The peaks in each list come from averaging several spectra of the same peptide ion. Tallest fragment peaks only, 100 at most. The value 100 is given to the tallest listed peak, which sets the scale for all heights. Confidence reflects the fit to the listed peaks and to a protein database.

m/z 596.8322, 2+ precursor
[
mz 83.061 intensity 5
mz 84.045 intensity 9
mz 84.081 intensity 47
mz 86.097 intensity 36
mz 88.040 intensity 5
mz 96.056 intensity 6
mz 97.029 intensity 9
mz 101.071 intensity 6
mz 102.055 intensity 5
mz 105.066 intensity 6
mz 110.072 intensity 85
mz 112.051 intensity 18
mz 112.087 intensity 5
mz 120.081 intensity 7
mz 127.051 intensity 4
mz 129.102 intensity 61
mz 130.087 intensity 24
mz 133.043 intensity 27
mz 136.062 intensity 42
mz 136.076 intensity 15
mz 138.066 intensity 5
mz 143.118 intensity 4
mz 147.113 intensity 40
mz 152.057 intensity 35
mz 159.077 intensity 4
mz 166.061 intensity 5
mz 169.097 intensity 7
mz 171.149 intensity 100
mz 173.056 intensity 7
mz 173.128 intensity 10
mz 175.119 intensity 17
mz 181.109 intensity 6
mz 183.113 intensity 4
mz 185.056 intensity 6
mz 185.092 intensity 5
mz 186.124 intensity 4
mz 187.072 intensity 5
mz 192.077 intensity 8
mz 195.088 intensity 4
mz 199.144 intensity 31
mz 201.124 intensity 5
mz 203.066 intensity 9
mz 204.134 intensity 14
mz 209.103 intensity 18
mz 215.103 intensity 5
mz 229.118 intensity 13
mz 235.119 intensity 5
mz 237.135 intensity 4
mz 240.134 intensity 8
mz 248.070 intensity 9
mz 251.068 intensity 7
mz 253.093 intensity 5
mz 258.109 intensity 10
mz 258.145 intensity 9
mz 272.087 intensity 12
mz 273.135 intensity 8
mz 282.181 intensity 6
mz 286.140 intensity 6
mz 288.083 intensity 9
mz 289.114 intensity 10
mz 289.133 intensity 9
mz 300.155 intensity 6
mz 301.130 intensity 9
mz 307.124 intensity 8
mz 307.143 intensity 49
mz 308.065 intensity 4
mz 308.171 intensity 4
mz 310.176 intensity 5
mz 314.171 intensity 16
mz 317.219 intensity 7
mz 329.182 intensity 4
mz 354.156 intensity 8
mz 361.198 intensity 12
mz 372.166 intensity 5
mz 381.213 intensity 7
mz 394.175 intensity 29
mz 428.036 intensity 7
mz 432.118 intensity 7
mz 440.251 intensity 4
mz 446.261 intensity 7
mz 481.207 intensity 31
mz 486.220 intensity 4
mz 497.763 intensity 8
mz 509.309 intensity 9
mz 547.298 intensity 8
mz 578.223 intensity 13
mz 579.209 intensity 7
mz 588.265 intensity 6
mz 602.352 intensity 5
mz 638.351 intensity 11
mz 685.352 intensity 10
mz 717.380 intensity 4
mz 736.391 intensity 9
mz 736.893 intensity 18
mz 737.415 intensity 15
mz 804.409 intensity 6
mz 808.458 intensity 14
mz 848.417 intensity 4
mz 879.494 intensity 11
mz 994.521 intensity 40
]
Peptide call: VVDAAVEKAYK
Confidence: 0.99
Lower-ranked matches: none in contention
Mods: none
Chemical formula: C54H89N13O17
Intensity explained: 38%
Stretches of unproven order: none
Ions assigned: imm E-H2O (84.045), imm K-NH3 (84.081), imm D (88.040), imm E (102.055), y1-H2O (129.102), y1-NH3 (130.087), imm Y (136.076), y1 (147.113), a2 (171.149), b2 (199.144), int DAA (258.109), int VDA (286.140), int AVE (300.155), y2 (310.176), b3 (314.171), int EKA (329.182), y3 (381.213), y8++ (440.251), y9++ (497.763), y4 (509.309), y10++ (547.298), y5 (638.351), y6 (737.415), y7 (808.458), y8 (879.494), y9 (994.521)

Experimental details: Sample: Escherichia coli. Acquired with HCD fragmentation.